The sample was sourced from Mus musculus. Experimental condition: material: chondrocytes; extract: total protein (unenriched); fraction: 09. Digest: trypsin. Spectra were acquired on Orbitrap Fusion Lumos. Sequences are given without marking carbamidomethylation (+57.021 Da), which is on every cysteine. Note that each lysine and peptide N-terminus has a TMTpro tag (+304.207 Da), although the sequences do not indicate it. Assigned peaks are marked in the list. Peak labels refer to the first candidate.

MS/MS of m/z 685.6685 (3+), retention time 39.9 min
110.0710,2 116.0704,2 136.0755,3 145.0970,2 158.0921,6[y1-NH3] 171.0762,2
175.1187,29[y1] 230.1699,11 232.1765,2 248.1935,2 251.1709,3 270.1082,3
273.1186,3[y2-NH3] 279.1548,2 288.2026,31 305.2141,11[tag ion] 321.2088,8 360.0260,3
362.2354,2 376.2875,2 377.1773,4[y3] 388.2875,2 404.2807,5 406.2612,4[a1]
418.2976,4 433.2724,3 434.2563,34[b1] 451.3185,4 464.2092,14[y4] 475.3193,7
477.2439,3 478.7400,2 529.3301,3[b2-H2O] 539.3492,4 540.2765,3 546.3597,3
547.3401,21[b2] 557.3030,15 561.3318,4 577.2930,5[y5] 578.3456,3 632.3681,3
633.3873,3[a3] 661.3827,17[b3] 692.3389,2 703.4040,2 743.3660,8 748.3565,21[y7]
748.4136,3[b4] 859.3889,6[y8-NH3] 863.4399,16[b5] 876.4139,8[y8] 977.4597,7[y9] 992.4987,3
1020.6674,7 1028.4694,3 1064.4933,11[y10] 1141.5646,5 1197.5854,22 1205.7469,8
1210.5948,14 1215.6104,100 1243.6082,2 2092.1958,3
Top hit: EINSDQSTQGNISSDR (prob. 0.99)
Chemical formula: C75[13C]7H136N24[15N]2O35
Error: -0.0 ppm
Matched intensity: 41%
Backbone bonds with an ion: 13 of 15
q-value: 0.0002
Protein match: Sister chromatid cohesion protein PDS5 homolog A (Pds5a, Q6A026)
Observed mass: 2053.984 Da
Residues whose order the peaks leave open: G10-N11, S14-D15